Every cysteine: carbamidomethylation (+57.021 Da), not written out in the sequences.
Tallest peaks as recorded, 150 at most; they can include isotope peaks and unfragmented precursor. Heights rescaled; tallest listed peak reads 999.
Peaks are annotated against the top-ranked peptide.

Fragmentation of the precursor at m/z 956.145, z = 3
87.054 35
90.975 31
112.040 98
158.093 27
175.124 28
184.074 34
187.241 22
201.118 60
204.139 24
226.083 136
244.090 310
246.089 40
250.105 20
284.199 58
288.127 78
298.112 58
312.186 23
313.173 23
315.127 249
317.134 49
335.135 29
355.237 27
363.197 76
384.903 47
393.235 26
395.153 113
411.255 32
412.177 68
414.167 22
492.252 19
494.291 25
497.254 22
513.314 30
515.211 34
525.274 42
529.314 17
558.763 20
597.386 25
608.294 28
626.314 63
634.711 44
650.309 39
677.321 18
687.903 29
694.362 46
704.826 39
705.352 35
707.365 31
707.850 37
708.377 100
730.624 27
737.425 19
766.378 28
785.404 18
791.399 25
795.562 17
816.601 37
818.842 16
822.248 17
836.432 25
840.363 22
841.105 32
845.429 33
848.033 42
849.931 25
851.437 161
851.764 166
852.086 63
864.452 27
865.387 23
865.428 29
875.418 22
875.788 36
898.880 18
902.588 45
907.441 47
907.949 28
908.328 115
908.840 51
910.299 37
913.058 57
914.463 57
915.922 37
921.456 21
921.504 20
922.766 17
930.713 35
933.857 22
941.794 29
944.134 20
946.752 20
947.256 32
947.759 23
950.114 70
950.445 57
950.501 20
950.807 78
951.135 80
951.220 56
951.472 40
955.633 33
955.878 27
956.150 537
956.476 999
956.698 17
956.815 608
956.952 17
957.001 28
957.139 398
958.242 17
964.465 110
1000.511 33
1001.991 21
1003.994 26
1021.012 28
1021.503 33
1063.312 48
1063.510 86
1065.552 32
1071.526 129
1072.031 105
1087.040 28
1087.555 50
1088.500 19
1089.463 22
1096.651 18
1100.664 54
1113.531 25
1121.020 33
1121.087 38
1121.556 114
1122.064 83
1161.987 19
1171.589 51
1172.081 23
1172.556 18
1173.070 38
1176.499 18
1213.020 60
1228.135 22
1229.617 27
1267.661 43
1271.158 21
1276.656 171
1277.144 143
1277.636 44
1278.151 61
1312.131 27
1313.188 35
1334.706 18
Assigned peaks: 87.054 immonium N; 158.093 y_1-NH3; 226.083 b_2-H2O; 244.090 b_2; 315.127 b_3; 363.197 y_3; 395.153 b_4-NH3; 412.177 b_4; 492.252 y_4-H2O; 525.274 b_5; 608.294 b_6-H2O; 626.314 b_6; 650.309 y_12-NH3^2+; 677.321 y_6-NH3; 694.362 y_6; 707.365 y_13^2+; 785.404 y_14^2+; 849.931 y_15^2+; 851.437 y_23^3+; 851.764 y_23^3+ isotope; 864.452 y_8; 907.441 y_16^2+; 907.949 y_16^2+ isotope; 921.504 b_9-H2O; 956.150 p^3+; 964.465 y_17^2+; 1001.991 b_18^2+; 1021.012 y_18^2+; 1071.526 y_19^2+; 1072.031 y_19^2+ isotope; 1087.040 b_20^2+; 1121.087 y_20^2+; 1171.589 y_21^2+; 1172.081 y_21^2+ isotope; 1228.135 y_22^2+; 1267.661 y_23-H2O^2+; 1276.656 y_23^2+
Best hit: [+42.0106]-SNAPLTVTLNDERPHDLSVAPSFSTR - 99%
PTMs: acetylation on the N-terminus | Molecular formula: C123H196N36O43 | Explained intensity: 33% | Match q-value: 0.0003 | Source protein: Uncharacterized protein (HFX_1138, I3R3P4) | Location: 2-27 | Protein's organism: Haloferax mediterranei | Order not shown by the fragments: S1-N2, P14-S18, V19-A20, P21-F23, S24-R26

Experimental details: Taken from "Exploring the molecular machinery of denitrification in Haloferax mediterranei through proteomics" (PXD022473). The origin of the sample is Haloferax mediterranei ATCC 33500. Membrane pellet solubilised with Triton X-100, enriched by DEAE-Sepharose then Q-Sepharose; TCA precipitation, reduction, alkylation, trypsin in-solution digestion, C18 desalting; Agilent 1290 LC with AdvanceBio peptide mapping column, 6550 QTOF, positive ESI, Auto MS/MS top 20. Sample details: strain: R-4 (ATCC 33500); material: membrane fraction (detergent micelles); genotype: wild type; treatment: anaerobic with 50 mM nitrate (denitrifying); time: 6 days anaerobic incubation; medium: 20% salt water with 0.5% yeast extract; extract: Triton X-100 solubilised membrane proteins; method: reversed-phase peptide LC, positive ESI QTOF, Auto MS/MS. The digesting enzyme was trypsin. Which fragmentation method? CID.